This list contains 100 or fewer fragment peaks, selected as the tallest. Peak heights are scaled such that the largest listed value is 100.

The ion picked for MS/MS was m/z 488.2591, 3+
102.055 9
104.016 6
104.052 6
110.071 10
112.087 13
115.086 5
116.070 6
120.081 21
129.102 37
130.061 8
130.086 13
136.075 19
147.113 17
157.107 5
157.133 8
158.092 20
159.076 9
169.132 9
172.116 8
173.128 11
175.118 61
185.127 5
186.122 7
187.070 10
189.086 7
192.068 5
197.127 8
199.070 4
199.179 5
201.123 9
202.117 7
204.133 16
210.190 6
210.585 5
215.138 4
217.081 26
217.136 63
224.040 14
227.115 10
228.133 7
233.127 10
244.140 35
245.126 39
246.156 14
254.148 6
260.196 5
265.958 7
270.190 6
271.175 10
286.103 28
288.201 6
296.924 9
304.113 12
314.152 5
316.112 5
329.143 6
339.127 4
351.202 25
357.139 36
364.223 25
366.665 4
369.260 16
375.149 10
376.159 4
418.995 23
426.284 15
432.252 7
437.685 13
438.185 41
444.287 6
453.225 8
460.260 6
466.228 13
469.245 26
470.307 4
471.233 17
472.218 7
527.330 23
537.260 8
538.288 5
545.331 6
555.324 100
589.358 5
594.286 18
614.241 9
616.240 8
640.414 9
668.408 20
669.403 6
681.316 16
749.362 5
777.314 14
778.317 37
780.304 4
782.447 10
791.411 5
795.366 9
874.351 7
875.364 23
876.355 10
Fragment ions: [(102.06, "imm E"), (112.09, "imm R-NH3"), (120.08, "imm F"), (129.10, "y1-H2O"), (130.09, "y1-NH3"), (147.11, "y1"), (186.12, "y2-H2O"), (204.13, "y2"), (270.19, "b2"), (351.20, "y3"), (369.26, "b3"), (426.28, "b4"), (466.23, "y4"), (527.33, "a5"), (537.26, "y5"), (538.29, "b5-NH3"), (555.32, "b5"), (594.29, "y6"), (640.41, "a6"), (668.41, "b6"), (681.32, "y7"), (782.45, "b7"), (795.37, "y8")]
Interpretation: RLVGEINSGADFGK, almost certain
PTMs: none
Error: -1.4 ppm
Matched intensity: 31%
Backbone bonds with an ion: 12 of 13
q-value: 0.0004
Precursor neutral mass: 1461.755 Da

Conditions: The peptides result from digestion with trypsin. The measurements were made on Q Exactive HF.